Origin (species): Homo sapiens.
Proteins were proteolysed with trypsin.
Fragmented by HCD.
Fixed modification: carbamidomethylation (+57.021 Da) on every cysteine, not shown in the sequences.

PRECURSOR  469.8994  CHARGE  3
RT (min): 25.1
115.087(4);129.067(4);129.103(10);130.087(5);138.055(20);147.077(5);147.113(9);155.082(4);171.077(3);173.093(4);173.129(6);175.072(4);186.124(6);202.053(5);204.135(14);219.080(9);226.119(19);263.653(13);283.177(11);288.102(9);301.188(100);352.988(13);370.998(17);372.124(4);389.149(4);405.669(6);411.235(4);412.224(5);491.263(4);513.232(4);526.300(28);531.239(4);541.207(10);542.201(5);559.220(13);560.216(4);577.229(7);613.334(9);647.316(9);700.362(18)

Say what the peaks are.
301.188 -> y(3); 526.300 -> y(5); 226.119 -> PQ internal; 700.362 -> y(7); 204.135 -> y(2); 263.653 -> y(5)++; 283.177 -> y(3)-H2O; 129.103 -> y(1)-H2O; 219.080 -> b(2); 288.102 -> b(3)-H2O; 147.113 -> y(1); 613.334 -> y(6); 577.229 -> b(6)-H2O; 186.124 -> y(2)-H2O; 412.224 -> y(4)-NH3; 147.077 -> SS-CO internal; 130.087 -> y(1)-NH3; 175.072 -> SS internal; 389.149 -> b(4)-H2O; 155.082 -> b(2)-CH4SO; 531.239 -> b(6)-CH4SO; 411.235 -> y(4)-H2O

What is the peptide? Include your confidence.
AM[Oxidation]STTSISSPQPGK
Certainty: very high
Could also be: none close

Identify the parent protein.
Drebrin-like protein (DBNL, Q9UJU6), residues 267 to 280.

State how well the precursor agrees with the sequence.
Error in ppm: +3.7 (calculated m/z 469.8977).

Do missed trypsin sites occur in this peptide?
Missed sites: 0.